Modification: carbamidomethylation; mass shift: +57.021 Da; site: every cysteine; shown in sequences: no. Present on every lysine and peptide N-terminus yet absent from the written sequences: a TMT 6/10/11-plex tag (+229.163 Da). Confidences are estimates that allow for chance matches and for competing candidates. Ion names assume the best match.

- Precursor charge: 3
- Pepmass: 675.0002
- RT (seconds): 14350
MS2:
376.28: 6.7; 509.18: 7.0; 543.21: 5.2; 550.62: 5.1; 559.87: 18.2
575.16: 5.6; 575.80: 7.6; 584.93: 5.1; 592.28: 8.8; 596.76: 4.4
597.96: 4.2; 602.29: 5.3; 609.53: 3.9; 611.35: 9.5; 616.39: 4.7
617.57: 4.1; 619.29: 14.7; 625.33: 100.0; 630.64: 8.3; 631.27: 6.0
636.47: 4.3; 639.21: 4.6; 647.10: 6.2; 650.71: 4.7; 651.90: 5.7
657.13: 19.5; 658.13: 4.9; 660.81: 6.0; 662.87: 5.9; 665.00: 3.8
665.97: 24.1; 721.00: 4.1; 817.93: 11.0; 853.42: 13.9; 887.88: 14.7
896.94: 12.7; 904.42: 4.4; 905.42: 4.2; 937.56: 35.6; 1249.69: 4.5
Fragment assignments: b6 at 904.42, b8++ at 559.87, b12++ at 817.93, b13++ at 853.42, b14++ at 896.94, b14-H2O++ at 887.88, b15-H2O++ at 937.56
Best match: VEDMAELTCLNEASVL
Conf.: 0.60
Measured neutral mass: 2021.979 Da

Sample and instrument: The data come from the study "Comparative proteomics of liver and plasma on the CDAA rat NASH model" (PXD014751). Taxonomy: Rattus norvegicus. Sample conditions: strain: Han Wistar (RjHan:WI); time: 12 weeks on diet; diet: CDAA and CSAA animals mixed in one TMT plex. Enzymatic digestion was performed using trypsin. Instrument and fragmentation method: Orbitrap Fusion Lumos, CID. Fragment tolerance: 0.5 m/z.